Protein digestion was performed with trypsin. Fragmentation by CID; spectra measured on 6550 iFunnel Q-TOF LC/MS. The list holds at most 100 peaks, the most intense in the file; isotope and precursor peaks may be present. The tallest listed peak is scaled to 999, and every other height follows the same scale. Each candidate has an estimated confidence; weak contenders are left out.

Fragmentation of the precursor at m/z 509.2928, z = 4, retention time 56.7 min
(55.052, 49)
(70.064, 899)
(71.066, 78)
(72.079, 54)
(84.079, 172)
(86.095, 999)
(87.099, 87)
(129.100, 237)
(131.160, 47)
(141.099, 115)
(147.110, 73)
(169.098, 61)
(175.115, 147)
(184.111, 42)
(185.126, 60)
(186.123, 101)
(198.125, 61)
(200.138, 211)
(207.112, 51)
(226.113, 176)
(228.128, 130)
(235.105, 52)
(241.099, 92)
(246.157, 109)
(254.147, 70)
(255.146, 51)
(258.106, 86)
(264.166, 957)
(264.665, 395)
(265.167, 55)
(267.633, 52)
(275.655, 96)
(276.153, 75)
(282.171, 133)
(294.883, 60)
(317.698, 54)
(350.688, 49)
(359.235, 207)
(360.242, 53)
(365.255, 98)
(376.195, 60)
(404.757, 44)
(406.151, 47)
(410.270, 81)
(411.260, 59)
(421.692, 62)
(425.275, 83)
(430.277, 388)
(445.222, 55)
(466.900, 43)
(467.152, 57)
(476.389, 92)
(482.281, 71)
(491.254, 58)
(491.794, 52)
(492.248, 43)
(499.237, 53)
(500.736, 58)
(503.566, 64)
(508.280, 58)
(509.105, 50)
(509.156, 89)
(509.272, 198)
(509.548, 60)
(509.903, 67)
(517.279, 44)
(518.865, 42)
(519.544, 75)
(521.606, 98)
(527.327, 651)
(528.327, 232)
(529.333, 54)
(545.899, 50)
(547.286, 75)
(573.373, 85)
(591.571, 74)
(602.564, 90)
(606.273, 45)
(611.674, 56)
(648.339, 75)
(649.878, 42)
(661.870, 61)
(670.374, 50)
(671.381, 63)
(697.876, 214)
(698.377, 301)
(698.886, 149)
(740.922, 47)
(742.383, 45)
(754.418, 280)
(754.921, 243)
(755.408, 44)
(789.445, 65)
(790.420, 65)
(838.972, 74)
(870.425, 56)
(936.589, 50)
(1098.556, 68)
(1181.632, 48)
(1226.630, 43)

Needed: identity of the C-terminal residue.
Arginine (R)

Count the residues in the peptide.
The peptide is 19 residues long.

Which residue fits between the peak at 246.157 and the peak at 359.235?
A difference of 113.078 is observed; it matches leucine or isoleucine (L/I), residue mass 113.084.

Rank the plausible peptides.
* GKPQPSFEQVKPALPALAR | 0.99

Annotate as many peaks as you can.
86.095 = Imm-L/I; 264.166 = y5++; 70.064 = Imm-P; 527.327 = y5; 264.665 = y5++ 13C; 430.277 = y4; 698.377 = b13++ 13C; 754.418 = b14++; 754.921 = b14++ 13C; 528.327 = y5 13C; 697.876 = b13++; 359.235 = y3; 175.115 = y1; 246.157 = y2; 186.123 = b2; 87.099 = Imm-L/I 13C; 258.106 = internal EQ; 71.066 = Imm-P 13C; 1098.556 = b10; 169.098 = b2-NH3; 185.126 = internal AL; 491.254 = b5-NH3; 265.167 = y5++ 13C2; 529.333 = y5 13C2; 72.079 = Imm-V; 235.105 = internal SF; 207.112 = internal SF-CO; 936.589 = y9; 742.383 = b7; 404.757 = y8++; 755.408 = y14-NH3++; 1226.630 = b11